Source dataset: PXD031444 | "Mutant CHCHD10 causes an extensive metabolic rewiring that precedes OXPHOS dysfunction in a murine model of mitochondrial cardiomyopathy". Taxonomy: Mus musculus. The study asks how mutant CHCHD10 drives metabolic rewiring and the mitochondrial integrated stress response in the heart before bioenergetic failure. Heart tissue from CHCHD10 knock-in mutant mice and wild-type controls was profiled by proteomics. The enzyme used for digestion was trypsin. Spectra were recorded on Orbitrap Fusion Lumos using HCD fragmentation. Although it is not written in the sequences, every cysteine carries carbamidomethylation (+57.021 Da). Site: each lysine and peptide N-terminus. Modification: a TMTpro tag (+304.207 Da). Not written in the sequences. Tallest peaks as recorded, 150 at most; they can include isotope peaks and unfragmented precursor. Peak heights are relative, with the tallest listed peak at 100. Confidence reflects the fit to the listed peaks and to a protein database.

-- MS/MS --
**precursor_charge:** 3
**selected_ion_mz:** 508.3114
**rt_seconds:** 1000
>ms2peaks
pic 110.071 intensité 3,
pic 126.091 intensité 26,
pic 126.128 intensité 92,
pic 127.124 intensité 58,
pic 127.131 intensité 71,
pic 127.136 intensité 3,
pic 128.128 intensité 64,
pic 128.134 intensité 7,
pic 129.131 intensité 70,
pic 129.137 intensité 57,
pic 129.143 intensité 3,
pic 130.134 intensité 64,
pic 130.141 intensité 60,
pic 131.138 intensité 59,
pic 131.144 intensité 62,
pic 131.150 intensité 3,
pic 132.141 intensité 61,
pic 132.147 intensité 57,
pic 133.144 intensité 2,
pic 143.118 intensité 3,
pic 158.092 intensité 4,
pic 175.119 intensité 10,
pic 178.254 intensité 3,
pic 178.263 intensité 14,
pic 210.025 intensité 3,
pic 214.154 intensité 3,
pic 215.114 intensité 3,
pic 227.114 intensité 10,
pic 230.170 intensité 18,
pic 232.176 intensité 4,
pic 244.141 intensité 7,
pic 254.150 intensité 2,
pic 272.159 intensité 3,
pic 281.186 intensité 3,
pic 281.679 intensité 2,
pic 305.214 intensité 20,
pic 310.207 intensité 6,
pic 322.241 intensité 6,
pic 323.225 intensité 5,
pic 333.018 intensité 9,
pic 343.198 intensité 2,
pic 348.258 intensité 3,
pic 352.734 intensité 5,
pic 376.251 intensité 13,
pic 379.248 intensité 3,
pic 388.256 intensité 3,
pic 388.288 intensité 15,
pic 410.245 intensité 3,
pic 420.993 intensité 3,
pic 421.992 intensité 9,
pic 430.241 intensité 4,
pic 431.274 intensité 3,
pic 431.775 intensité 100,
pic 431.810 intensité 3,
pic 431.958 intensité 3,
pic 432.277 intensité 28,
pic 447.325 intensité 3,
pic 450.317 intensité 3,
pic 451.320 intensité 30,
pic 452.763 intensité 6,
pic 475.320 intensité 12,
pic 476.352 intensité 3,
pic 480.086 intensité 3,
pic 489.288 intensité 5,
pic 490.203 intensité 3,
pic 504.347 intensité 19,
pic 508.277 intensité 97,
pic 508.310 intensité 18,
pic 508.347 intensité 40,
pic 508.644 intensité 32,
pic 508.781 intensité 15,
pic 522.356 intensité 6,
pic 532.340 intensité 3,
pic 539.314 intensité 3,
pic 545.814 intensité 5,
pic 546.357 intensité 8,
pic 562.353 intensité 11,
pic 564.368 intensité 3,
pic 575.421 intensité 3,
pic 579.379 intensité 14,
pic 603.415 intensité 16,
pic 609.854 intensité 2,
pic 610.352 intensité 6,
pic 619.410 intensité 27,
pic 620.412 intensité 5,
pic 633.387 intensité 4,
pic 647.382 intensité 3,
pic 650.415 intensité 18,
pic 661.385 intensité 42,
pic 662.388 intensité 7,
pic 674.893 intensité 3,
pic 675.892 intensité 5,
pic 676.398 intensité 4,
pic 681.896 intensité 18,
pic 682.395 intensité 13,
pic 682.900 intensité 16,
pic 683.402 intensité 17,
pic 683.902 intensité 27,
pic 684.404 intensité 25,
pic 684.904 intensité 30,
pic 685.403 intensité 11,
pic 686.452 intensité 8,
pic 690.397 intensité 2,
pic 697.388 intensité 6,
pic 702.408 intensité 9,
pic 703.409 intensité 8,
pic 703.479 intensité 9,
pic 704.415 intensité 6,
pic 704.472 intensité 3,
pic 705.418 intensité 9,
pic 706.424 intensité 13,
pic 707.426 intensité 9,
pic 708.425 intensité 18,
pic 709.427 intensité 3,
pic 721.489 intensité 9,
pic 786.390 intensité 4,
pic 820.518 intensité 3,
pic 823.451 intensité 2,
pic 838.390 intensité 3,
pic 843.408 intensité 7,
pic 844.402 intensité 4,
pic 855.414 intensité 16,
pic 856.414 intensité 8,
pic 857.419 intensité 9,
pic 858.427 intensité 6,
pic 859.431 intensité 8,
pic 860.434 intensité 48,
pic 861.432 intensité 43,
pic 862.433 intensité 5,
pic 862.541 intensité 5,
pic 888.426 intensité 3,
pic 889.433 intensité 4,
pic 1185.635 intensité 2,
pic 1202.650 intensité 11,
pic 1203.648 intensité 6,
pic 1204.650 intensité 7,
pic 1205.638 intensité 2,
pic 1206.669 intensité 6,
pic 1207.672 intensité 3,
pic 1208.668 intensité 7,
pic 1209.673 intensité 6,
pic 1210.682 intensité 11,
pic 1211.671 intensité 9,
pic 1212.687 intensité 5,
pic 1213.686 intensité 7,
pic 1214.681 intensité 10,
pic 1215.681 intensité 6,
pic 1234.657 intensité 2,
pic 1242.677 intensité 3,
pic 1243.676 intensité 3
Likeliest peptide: AVAN(+0.98)SRPAK, 99%
Modifications: deamidation on N4; Monoisotopic mass: 1521.9124 Da; Bond coverage: 8 of 8; Organism: Mus musculus
Fragment assignments:
126.128	reporter
127.124	reporter
127.131	reporter
127.136	reporter
128.128	reporter
128.134	reporter
129.131	reporter
129.137	reporter
129.143	reporter
130.134	reporter
130.141	reporter
131.138	reporter
131.144	reporter
131.150	reporter
132.141	reporter
132.147	reporter
133.144	reporter
305.214	intact tag
310.207	y3++
348.258	a1
376.251	b1
388.256	y4++
431.775	y5++
432.277	y5++ iso1
447.325	a2
451.320	y1
452.763	b6++
475.320	b2
489.288	y6++
504.347	y2-H2O
508.310	prec+++
508.644	prec+++ iso1
522.356	y2
546.357	b3
619.410	y3
620.412	y3 iso1
633.387	a4
661.385	b4
662.388	b4 iso1
862.541	y5